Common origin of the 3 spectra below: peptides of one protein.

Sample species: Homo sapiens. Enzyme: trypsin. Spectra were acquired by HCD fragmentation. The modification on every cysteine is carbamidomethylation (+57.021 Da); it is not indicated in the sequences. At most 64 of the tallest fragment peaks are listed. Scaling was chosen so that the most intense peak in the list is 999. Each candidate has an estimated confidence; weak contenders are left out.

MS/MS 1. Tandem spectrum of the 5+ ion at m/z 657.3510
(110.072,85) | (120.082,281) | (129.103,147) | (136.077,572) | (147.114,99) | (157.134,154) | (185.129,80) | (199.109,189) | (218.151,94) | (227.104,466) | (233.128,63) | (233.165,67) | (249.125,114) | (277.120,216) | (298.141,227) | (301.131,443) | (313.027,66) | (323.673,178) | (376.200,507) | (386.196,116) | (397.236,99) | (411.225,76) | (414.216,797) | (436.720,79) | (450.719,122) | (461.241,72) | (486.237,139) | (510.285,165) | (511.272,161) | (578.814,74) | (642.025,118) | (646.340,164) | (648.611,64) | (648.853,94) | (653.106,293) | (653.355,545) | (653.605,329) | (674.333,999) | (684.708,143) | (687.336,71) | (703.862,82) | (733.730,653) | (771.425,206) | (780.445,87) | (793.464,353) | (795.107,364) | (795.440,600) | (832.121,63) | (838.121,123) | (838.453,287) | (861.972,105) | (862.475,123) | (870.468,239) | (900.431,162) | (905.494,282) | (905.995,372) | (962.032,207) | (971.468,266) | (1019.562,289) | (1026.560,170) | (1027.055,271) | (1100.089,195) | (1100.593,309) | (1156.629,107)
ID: YHLPYPEAIFEISYFKKHPEPFFALAK (confident)
Peak labels:
- 110.072: imm(H)
- 120.082: imm(F)
- 129.103: y1-H2O+
- 136.077: imm(Y)
- 147.114: y1+
- 157.134: int(AI-CO)
- 185.129: int(AI)
- 199.109: int(PE-CO)
- 218.151: y2+
- 227.104: int(PE)
- 249.125: int(FE-CO)
- 277.120: int(FE)
- 298.141: int(PEA)
- 301.131: b2+
- 386.196: b6++
- 397.236: y7++
- 411.225: int(PEAI)
- 414.216: b3+
- 450.719: b7++
- 461.241: int(EAIF)
- 486.237: b8++
- 510.285: y9++
- 511.272: b4+
- 578.814: y10++
- 646.340: a5+
- 674.333: b5+
- 684.708: y17+++
- 687.336: int(PEAIFE)
- 733.730: y18+++
- 771.425: y19+++
- 780.445: y13++
- 793.464: y7+
- 795.107: y20+++
- 795.440: y20+++ M+1
- 838.121: y21+++
- 838.453: y21+++ M+1
- 861.972: y14++
- 862.475: y14++ M+1
- 870.468: y22+++
- 900.431: b7+
- 905.494: y15++
- 905.995: y15++ M+1
- 962.032: y16++
- 971.468: b8+
- 1019.562: y9+
- 1026.560: y17++
- 1027.055: y17++ M+1
- 1100.089: y18++
- 1100.593: y18++ M+1
- 1156.629: y10+

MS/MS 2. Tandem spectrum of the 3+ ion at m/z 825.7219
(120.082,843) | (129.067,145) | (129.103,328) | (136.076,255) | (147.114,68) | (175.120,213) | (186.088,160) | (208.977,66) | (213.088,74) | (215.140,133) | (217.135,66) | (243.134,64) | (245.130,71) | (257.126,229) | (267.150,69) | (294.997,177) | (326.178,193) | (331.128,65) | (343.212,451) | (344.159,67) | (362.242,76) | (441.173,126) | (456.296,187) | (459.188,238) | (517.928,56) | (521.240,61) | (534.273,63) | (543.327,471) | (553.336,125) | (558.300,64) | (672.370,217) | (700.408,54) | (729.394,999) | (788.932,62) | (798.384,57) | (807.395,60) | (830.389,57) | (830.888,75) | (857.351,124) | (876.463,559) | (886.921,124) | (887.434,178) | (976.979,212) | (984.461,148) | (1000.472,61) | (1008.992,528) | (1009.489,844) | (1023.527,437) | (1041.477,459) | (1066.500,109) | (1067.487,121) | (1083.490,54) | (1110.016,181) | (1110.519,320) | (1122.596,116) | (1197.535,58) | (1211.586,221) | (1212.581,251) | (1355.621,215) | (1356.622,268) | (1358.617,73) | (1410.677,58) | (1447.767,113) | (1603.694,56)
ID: AGQSDPFLGMIM[Oxidation]GLGGGMDFDSKK (probable)
Peak labels:
- 120.082: imm(F)
- 129.067: b2+
- 129.103: y1-H2O+
- 147.114: y1+
- 257.126: b3+
- 331.128: int(QSD)
- 344.159: b4+
- 362.242: y3+
- 441.173: b5-H2O+
- 459.188: b5+
- 521.240: y10++
- 798.384: b8-H2O+
- 830.389: y16++
- 830.888: y16++ M+1
- 886.921: y17++
- 984.461: y9+
- 1000.472: y19-NH3++
- 1008.992: y19++
- 1009.489: y19++ M+1
- 1041.477: y10+
- 1066.500: y20++
- 1110.016: y21++
- 1110.519: y21++ M+1
- 1211.586: y12+
- 1212.581: y12+ M+1
- 1358.617: y13+

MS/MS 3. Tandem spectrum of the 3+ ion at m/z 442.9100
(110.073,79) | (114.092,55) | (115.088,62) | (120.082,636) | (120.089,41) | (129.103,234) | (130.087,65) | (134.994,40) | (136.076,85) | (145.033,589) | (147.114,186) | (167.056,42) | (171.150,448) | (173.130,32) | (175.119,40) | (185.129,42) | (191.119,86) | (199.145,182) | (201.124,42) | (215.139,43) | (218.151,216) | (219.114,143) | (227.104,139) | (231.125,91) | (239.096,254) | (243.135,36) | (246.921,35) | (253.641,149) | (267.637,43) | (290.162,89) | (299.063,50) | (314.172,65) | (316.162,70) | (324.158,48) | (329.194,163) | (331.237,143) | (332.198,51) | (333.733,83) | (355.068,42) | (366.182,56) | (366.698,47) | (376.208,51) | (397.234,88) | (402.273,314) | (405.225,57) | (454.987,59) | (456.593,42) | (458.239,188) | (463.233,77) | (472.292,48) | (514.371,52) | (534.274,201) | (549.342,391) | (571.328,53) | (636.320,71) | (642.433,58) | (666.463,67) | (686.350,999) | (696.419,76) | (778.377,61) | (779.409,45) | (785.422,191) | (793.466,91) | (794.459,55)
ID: [Acetyl]-KHPEPFFALAK (probable)
Peak labels:
- 110.073: imm(H)
- 120.082: imm(F)
- 129.103: y1-H2O+
- 130.087: y1-NH3+
- 147.114: y1+
- 201.124: y2-NH3+
- 218.151: y2+
- 267.637: b4++
- 290.162: b2-H2O+
- 316.162: b5++
- 324.158: int(PEP)
- 331.237: y3+
- 332.198: int(FAL)
- 366.182: int(FFA)
- 397.234: y7++
- 402.273: y4+
- 405.225: b3+
- 463.233: b7++
- 534.274: b4+
- 549.342: y5+
- 696.419: y6+
- 778.377: b6+
- 793.466: y7+

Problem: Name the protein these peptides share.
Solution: NAD-dependent protein deacetylase sirtuin-2 (SIRT2, Q8IXJ6).

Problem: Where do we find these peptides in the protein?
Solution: YHLPYPEAIFEISYFKKHPEPFFALAK (110-136), KHPEPFFALAK (126-136), AGQSDPFLGMIMGLGGGMDFDSKK (290-313).

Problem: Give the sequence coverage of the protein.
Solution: 13% of the protein: 51 of 389 residues.